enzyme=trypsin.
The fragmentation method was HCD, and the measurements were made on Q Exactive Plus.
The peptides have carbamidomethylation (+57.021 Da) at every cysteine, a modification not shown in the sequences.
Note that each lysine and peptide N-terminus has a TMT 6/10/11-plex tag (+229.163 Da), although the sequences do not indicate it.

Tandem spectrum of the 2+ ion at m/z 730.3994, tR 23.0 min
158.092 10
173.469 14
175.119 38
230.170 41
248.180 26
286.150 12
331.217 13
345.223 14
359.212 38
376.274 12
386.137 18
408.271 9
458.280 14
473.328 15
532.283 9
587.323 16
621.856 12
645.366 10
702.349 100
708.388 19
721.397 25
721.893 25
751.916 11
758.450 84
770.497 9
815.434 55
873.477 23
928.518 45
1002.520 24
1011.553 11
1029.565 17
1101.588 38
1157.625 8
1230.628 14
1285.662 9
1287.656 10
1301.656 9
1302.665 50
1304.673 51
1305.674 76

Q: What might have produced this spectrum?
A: EVEDLLTQQR (very high)

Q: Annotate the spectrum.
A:
- 158.092: y1-NH3
- 175.119: y1
- 230.170: tag ion
- 286.150: y2-NH3
- 331.217: a1
- 359.212: b1
- 458.280: b2
- 532.283: y4
- 587.323: b3
- 645.366: y5
- 702.349: b4
- 721.397: precursor-H2O²⁺
- 721.893: precursor-NH3²⁺
- 758.450: y6
- 815.434: b5
- 873.477: y7
- 928.518: b6
- 1002.520: y8
- 1011.553: b7-H2O
- 1029.565: b7
- 1101.588: y9
- 1157.625: b8

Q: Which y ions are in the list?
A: y1, y4, y5, y6, y7, y8 and y9.

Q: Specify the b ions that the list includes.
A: b1, b2, b3, b4, b5, b6, b7 and b8.

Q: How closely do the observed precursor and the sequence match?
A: Calculated m/z: 730.4013; error: -2.6 ppm.

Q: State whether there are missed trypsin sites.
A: None present.